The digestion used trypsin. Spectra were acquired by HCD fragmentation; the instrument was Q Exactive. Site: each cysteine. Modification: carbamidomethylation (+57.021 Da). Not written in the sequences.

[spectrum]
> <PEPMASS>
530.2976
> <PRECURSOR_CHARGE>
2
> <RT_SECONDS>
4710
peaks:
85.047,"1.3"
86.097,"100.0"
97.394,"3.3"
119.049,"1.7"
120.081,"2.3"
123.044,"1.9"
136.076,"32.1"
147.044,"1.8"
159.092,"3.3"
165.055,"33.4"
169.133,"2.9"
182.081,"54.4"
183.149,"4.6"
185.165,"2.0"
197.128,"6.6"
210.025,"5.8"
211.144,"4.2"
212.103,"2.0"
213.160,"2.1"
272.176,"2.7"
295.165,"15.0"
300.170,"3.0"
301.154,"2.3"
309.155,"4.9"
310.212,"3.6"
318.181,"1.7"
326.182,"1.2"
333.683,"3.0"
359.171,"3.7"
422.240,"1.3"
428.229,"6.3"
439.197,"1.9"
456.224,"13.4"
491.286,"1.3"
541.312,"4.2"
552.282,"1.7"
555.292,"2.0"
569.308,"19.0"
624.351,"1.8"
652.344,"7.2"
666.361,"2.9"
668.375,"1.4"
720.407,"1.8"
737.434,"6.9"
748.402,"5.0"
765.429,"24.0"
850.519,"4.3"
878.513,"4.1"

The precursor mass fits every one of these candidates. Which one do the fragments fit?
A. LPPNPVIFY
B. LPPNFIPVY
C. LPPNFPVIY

LPPNFPVIY, listed as C.

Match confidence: 0.99
Ion assignments:
| m/z | ion |
|---|---|
| 86.097 | L/I immonium |
| 120.081 | F immonium |
| 136.076 | Y immonium |
| 169.133 | internal PV-CO |
| 182.081 | y1+ |
| 183.149 | a2+ |
| 185.165 | internal VI-CO |
| 197.128 | internal PV |
| 211.144 | b2+ |
| 212.103 | internal PN |
| 213.160 | internal VI |
| 295.165 | y2+ |
| 309.155 | internal PPN |
| 310.212 | internal PVI |
| 359.171 | internal PNF |
| 422.240 | b4+ |
| 456.224 | internal PPNF |
| 491.286 | y4+ |
| 541.312 | a5+ |
| 552.282 | b5-NH3+ |
| 555.292 | internal PNFPV |
| 569.308 | b5+ |
| 652.344 | internal PPNFPV |
| 666.361 | b6+ |
| 668.375 | internal PNFPVI |
| 737.434 | a7+ |
| 748.402 | b7-NH3+ |
| 765.429 | b7+ |
| 850.519 | a8+ |
| 878.513 | b8+ |